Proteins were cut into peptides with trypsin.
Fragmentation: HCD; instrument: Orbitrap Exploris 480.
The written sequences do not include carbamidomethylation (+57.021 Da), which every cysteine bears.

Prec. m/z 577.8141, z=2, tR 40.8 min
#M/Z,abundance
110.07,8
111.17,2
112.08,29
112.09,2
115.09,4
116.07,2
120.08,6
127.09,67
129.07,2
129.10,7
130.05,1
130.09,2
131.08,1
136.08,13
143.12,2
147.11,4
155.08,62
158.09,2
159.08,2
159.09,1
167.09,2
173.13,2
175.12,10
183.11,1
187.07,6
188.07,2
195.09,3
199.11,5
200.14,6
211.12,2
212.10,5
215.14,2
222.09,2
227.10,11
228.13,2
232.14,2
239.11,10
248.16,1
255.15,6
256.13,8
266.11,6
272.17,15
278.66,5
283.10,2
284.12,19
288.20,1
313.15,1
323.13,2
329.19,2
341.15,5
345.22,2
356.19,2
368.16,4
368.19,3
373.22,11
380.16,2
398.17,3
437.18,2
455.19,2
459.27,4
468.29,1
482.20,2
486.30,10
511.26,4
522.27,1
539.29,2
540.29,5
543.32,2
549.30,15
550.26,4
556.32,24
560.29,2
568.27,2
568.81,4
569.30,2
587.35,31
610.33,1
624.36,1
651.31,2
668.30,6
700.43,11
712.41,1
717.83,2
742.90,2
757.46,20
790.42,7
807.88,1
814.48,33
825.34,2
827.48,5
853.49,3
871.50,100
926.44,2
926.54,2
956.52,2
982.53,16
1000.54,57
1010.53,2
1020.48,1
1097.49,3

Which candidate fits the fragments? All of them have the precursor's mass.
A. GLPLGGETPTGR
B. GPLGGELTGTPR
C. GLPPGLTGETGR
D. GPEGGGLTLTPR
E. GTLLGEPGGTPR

The answer is D.

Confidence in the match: near certain, 99%
Fragment annotation: 175.12 [y1]; 272.17 [y2]; 373.22 [y3]; 486.30 [y4]; 587.35 [y5]; 700.43 [y6]; 757.46 [y7]; 814.48 [y8]; 871.50 [y9]; 1000.54 [y10]; 549.30 [y11^2]; 155.08 [b2]; 284.12 [b3]; 341.15 [b4]; 398.17 [b5]; 455.19 [b6]; 568.27 [b7]; 158.09 [y1-NH3]; 255.15 [y2-NH3]; 356.19 [y3-NH3]; 468.29 [y4-H2O]; 853.49 [y9-H2O]; 982.53 [y10-H2O]; 266.11 [b3-H2O]; 323.13 [b4-H2O]; 380.16 [b5-H2O]; 437.18 [b6-H2O]; 550.26 [b7-H2O]; 651.31 [b8-H2O]; 127.09 [a2]; 256.13 [a3]; 313.15 [a4]; 568.81 [precursor-H2O^2]; 569.30 [precursor-NH3^2]; 159.08 [int(EG-CO)]; 187.07 [int(EG)]; 199.11 [int(TP)]; 215.14 [int(LT)]; 227.10 [int(PE)]; 228.13 [int(GGL)]; 112.09 [Imm-R-NH3]